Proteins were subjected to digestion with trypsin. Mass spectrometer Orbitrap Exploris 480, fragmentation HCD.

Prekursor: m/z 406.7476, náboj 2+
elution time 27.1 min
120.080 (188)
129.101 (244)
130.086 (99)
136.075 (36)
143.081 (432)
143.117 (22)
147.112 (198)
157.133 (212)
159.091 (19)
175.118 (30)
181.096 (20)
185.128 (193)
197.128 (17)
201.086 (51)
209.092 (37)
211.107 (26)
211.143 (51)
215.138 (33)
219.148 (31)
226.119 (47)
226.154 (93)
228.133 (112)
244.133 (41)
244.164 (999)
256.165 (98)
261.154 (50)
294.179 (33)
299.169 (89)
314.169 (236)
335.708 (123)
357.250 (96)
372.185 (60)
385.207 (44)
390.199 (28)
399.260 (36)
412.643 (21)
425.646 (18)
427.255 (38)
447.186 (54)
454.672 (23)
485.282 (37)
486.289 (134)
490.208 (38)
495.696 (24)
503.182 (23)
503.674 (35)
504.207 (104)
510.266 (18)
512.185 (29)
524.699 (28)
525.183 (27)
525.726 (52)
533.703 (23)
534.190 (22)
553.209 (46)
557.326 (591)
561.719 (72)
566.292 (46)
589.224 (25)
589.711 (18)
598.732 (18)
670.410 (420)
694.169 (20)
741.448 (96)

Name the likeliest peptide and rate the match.
AALAEIPK
Conf.: secure, 99%
Next best: none found

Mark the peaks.
129.101: y1-H2O; 130.086: y1-NH3; 143.081: b2; 147.112: y1; 157.133: int AL-CO; 185.128: int AL; 201.086: int AE; 211.143: int IP; 226.154: y2-H2O; 244.164: y2; 256.165: b3; 314.169: int LAE; 335.708: y6(2+); 357.250: y3; 385.207: int ALAE; 427.255: int LAEI; 486.289: y4; 557.326: y5; 670.410: y6; 741.448: y7

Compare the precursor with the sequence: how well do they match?
theoretical_mz=406.7475; error=+0.4 ppm.

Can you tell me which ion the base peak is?
At m/z 244.164 the ion is y2, which denotes the last 2 residues (PK), charge 1+.